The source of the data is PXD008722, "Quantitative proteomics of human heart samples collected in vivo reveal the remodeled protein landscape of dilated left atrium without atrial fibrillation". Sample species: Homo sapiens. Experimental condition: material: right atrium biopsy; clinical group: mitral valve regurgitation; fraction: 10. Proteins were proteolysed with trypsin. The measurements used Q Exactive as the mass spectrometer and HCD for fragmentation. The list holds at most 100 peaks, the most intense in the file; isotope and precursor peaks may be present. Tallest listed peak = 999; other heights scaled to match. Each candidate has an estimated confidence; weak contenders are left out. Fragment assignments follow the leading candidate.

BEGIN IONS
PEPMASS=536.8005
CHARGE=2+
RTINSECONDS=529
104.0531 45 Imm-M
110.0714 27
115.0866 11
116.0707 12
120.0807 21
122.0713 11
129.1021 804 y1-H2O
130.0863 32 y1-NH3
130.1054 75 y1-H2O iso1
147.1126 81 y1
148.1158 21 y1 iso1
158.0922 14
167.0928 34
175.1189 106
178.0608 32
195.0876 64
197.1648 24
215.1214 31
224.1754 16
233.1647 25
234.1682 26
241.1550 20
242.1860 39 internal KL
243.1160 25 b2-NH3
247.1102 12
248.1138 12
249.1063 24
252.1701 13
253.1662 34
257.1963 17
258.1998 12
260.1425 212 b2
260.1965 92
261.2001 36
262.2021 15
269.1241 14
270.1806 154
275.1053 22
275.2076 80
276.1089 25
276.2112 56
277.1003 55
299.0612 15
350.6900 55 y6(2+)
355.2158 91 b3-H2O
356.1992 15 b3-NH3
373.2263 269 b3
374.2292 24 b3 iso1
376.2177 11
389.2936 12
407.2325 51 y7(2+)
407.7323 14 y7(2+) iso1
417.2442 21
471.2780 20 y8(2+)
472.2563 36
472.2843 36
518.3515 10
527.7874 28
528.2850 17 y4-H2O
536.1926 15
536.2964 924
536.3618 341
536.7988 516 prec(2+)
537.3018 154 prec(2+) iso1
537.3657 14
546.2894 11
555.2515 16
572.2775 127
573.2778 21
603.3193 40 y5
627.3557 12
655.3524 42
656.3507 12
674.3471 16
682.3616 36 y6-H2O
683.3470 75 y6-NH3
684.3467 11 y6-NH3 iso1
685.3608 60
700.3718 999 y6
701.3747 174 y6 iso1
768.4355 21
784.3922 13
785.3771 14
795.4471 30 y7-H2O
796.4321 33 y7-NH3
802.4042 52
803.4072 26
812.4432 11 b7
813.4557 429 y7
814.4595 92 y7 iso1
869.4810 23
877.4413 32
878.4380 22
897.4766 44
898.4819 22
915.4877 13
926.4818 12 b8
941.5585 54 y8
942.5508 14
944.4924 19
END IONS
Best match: MKLPGRENK - very strong
Mods: none; Error: +0.5 ppm; Bonds covered: 6 of 8; Source protein: Large ribosomal subunit protein eL18 (RPL18, Q07020); Protein's organism: Homo sapiens; Precursor neutral mass: 1071.586 Da